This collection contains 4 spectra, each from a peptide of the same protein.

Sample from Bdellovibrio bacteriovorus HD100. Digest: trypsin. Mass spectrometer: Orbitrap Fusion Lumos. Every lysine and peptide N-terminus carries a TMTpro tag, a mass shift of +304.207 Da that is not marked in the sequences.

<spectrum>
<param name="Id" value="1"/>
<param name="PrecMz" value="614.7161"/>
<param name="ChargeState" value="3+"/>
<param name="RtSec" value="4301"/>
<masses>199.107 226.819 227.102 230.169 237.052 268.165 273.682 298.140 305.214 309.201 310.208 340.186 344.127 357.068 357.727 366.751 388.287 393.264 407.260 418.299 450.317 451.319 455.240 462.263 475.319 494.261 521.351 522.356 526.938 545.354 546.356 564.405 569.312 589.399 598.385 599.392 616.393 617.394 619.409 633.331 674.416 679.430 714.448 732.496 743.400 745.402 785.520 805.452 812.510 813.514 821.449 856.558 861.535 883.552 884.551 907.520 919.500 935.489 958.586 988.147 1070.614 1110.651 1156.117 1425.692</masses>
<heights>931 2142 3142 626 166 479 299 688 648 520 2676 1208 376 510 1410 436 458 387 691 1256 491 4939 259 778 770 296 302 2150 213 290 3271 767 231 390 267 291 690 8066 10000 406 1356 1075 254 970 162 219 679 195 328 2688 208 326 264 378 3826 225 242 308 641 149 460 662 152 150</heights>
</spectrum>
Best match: LQAPVAPELPAK
Assignment confidence: almost certain
Other possibilities: none close
Annotation:
y3: 619.409
b3: 617.394
y1: 451.319
b6: 884.551
b2: 546.356
internal PE: 227.102
b5: 813.514
y3++: 310.208
y2: 522.356
b1: 418.299
internal PEL: 340.186
y4: 732.496
internal PE-CO: 199.107
internal APE: 298.140
a5: 785.520
b8: 1110.651
cleaved tag: 305.214
y6: 958.586
internal APV: 268.165
y4++: 366.751
a3: 589.399
a6: 856.558
internal PVAPE: 494.261
y5: 861.535
b4: 714.448
Further peaks fit a co-eluting peptide: AVAAGM[Oxidation]NPMDLK, 3+, precursor 614.67. Ions: b2 475.319, y2 564.405, b5 674.416, y3 679.430, b6 821.449, y5 907.520, b7 935.489

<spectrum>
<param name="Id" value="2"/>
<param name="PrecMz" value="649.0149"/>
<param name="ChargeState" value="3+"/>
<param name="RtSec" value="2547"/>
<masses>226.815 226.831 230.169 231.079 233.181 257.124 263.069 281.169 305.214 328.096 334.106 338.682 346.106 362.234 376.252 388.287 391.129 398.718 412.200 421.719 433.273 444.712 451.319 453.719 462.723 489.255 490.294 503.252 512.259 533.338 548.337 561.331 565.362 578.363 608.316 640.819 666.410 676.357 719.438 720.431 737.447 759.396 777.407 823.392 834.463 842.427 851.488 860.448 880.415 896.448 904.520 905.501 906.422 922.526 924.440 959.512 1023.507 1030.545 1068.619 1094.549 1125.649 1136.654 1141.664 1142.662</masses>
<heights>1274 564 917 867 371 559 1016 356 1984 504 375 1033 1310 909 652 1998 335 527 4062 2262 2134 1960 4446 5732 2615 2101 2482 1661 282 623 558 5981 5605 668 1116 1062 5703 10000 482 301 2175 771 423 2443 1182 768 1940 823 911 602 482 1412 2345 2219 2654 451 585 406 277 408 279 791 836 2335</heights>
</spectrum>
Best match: GAGADM[Oxidation]TVANATNK
Assignment confidence: almost certain
Other possibilities: none close
Annotation:
b5: 676.357
b4: 561.331
y3: 666.410
y2: 565.362
y1: 451.319
b7: 924.440
b3: 490.294
b6: 823.392
b7-H2O: 906.422
y6: 922.526
y4: 737.447
b2: 433.273
cleaved tag: 305.214
y5: 851.488
y6-NH3: 905.501
y5-NH3: 834.463
internal DM[Oxidation]: 263.069
b1: 362.234
b7-CH4SO: 860.448
b6-CH4SO: 759.396
a4: 533.338
a7: 896.448
b8: 1023.507
internal ANA: 257.124
y2-NH3: 548.337
y4-H2O: 719.438
y6-H2O: 904.520
b8-CH4SO: 959.512
b9: 1094.549
b9-CH4SO: 1030.545
internal ADM[Oxidation]: 334.106
internal GADM[Oxidation]: 391.129

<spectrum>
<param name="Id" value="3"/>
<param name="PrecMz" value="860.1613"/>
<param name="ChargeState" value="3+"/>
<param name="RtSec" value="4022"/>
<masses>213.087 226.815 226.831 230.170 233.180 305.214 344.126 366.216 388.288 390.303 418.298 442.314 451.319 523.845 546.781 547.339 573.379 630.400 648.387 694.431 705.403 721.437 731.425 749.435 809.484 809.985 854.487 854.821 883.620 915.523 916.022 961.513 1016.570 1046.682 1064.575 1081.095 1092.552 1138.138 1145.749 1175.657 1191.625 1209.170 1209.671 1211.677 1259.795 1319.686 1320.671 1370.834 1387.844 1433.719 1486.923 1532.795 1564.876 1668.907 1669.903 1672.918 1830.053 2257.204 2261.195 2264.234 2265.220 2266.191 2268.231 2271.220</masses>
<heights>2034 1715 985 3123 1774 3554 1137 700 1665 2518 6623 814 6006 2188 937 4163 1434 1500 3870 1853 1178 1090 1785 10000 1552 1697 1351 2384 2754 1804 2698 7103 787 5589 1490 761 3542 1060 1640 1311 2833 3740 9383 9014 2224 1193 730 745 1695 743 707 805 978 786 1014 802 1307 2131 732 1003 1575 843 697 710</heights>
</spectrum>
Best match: IETTPDMVQNVYKK
Assignment confidence: almost certain
Other possibilities: none close
Annotation:
b4: 749.435
b6: 961.513
b1: 418.298
y1: 451.319
y3: 1046.682
b2: 547.339
b3: 648.387
cleaved tag: 305.214
b7: 1092.552
b8: 1191.625
y2: 883.620
y10++ isotope: 916.022
a1: 390.303
p-NH3+++ isotope: 854.821
y5: 1259.795
y3++: 523.845
internal PD: 213.087
y6++: 694.431
y10++: 915.523
b4-H2O: 731.425
y8++ isotope: 809.985
y6: 1387.844
y4: 1145.749
y8++: 809.484
y5++: 630.400
b13++: 1064.575
y4++: 573.379
p-NH3+++: 854.487
y10: 1830.053
b9: 1319.686
internal PDM: 344.126
a4: 721.437
y2++: 442.314
b11: 1532.795
y12++: 1016.570
y13++: 1081.095
y6-NH3: 1370.834
b10: 1433.719
y7: 1486.923

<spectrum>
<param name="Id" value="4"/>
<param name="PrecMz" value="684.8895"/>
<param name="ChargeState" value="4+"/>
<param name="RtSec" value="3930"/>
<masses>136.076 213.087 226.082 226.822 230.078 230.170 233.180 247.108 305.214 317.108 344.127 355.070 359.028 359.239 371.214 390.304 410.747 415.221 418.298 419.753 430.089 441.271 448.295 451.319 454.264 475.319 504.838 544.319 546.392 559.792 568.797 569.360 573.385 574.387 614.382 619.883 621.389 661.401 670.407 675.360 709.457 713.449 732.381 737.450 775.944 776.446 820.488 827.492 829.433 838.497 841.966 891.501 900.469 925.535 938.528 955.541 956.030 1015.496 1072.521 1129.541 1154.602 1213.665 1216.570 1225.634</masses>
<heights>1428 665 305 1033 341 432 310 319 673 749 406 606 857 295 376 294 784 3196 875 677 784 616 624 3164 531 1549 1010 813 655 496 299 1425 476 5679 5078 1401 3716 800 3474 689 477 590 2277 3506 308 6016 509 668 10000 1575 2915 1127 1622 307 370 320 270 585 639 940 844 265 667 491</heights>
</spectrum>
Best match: ASKIETTPDMVQNVYK
Assignment confidence: highly likely
Other possibilities: ASKIETSPEMVQNVYK [less likely]
Annotation under the best match:
b9++: 776.446
y2: 614.382
b7++: 670.407
y1: 451.319
b10++: 841.966
imm Y: 136.076
b5++: 569.360
b6++: 619.883
b11++: 891.501
b4++: 504.838
b7-H2O++: 661.401
cleaved tag: 305.214
y4: 827.492
b3++: 448.295
y3: 713.449
internal PDM: 344.127
y5-NH3: 938.528
Further peaks fit a co-eluting peptide: IGVYTSGGDAPGMNAAIR, 3+, precursor 685.36. Ions: y3 359.239, b2 475.319, y5 544.319, b3 574.387, y6 675.360, y7 732.381, b4 737.450, y8 829.433, b5 838.497, y9 900.469, b6 925.535, y10 1015.496, y11 1072.521, y12 1129.541, b9 1154.602, y13 1216.570, b10 1225.634

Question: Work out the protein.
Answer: Aconitate hydratase A (leuC, Q6MJJ3).

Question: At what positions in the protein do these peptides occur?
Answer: ASKIETTPDMVQNVYK (2-17), IETTPDMVQNVYKK (5-18), GAGADMTVANATNK (106-119), LQAPVAPELPAK (500-511).

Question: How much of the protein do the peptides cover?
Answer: The sequence coverage is 43 of 752 residues, equal to 6%.